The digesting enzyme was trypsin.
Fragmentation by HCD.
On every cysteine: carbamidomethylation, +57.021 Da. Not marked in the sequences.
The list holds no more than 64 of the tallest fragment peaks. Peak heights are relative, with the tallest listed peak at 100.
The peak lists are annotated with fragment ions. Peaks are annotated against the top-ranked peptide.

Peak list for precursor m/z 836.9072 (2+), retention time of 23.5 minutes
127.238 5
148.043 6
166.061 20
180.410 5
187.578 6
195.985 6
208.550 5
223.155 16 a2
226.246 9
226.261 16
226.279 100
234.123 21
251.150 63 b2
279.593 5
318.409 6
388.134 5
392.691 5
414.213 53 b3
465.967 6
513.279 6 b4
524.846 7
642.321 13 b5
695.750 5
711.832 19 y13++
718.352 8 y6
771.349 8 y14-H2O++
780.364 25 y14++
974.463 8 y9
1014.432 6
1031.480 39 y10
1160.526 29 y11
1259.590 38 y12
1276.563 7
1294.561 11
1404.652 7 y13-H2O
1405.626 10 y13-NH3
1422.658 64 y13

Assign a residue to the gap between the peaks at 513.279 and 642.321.
Difference 129.042, in line with glutamate (E) (residue mass 129.043).

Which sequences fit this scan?
LHYVEGGQAGNREDK, almost certain, 99%